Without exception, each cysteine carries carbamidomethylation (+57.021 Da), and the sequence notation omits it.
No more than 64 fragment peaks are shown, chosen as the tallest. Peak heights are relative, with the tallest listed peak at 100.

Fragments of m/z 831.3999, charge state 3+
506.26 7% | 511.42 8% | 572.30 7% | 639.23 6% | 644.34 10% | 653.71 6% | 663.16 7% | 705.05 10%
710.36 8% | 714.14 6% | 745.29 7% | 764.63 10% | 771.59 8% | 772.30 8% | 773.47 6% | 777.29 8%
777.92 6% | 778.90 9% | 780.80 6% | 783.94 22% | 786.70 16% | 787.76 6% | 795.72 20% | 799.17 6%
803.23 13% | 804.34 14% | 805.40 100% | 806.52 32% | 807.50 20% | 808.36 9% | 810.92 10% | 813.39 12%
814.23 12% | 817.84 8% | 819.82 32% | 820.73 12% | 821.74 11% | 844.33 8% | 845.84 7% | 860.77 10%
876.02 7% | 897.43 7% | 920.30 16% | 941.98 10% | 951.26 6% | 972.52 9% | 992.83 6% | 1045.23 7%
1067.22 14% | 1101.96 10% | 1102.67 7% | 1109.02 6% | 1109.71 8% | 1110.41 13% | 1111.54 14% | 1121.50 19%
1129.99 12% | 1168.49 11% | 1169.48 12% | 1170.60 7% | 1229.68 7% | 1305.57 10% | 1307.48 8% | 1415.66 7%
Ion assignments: y12-H2O++ 644.34, y15++ 804.34, y8+ 805.40, y8+ 13C 806.52, b16++ 844.33, y16++ 860.77, y9+ 920.30, y21++ 1110.41, b22-NH3++ or b22-H2O++ 1121.50, b22++ 1129.99, y11+ 1168.49, y12+ 1305.57
Best match: SGKDANTVLTSIHTFDPAAGCDSK [0.90]
Precursor error: +5.2 ppm | Matched intensity: 34% | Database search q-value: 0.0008 | Species: Serendipita vermifera | Neutral mass: 2491.178 Da

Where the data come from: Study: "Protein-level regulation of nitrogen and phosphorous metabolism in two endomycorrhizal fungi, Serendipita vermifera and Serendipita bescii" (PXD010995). The sample derives from Serendipita vermifera MAFF 305830. Sample conditions: method: 2D LC-MS/MS, LTQ Orbitrap. The proteins underwent trypsin digestion. MS2 resolution: low (0.5 m/z tolerance).